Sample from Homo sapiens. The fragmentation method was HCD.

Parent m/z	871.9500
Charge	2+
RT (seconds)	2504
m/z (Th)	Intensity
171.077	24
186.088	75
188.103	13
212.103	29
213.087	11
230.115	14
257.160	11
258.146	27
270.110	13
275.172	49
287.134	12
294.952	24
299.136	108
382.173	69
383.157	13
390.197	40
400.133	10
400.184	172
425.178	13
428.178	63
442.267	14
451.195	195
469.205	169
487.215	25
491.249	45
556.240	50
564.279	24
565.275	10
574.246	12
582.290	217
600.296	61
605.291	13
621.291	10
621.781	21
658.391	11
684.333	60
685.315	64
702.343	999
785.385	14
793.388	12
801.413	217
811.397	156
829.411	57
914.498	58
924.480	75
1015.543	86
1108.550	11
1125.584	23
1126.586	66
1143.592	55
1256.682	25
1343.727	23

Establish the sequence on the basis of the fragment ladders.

A precursor at m/z 871.9500 with charge 2+ means a neutral mass of 1741.885 Da.

y ions in order from the C-terminus, measured from water plus a proton (19.018):
y2 275.172: +256.154 = possibly K + Q (order not shown)
y3 390.197: +115.025 = D
y4 491.249: +101.052 = T
y5 605.291: +114.042 = N
y6 702.343: +97.052 = P
y7 801.413: +99.070 = V
y8 914.498: +113.085 = L/I
y9 1015.543: +101.045 = T
y10 1143.592: +128.049 = Q
y11 1256.682: +113.090 = L/I
y12 1343.727: +87.045 = S
Subtracting the last y ion from MH+: 399.17 = a stretch of undetermined residues

Start at 1.007 (a proton) and follow the b series from the N-terminus:
b(n) 171.077: +170.070 = a stretch of undetermined residues
b(n) 299.136: +128.059 = Q
b(n) 400.184: +101.048 = T
b(n) 487.215: +87.031 = S
b(n) 600.296: +113.081 = L/I
b(n) 829.411: +229.115 = possibly Q + T (order not shown)

Sequence with mass gaps: <gap 170.070>QTSLQTLVPNTD<gap 256.154>. L = Leu or Ile.

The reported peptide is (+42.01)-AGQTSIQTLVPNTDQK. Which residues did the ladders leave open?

The gap of 170.070 is (+42.01)-AG, calculated 170.069.
The gap of 256.154 is QK, calculated 256.154.
Total: 1741.885 Da calculated, 1741.885 Da from the precursor.

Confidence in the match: 0.99
Ion assignments: {"275.17": "y2", "390.20": "y3", "491.25": "y4", "605.29": "y5", "702.34": "y6", "801.41": "y7", "914.50": "y8", "1015.54": "y9", "1143.59": "y10", "1256.68": "y11", "1343.73": "y12", "171.08": "b2", "299.14": "b3", "400.18": "b4", "487.22": "b5", "600.30": "b6", "829.41": "b8", "257.16": "y2-H2O", "258.15": "y2-NH3", "684.33": "y6-H2O", "685.32": "y6-NH3", "1125.58": "y10-H2O", "1126.59": "y10-NH3", "382.17": "b4-H2O", "383.16": "b4-NH3", "469.21": "b5-H2O", "582.29": "b6-H2O", "811.40": "b8-H2O", "924.48": "b9-H2O", "186.09": "GQ internal", "212.10": "PN internal", "230.12": "QT internal", "287.13": "GQT internal", "428.18": "PNTD internal", "442.27": "QTLV internal", "556.24": "PNTDQ internal"}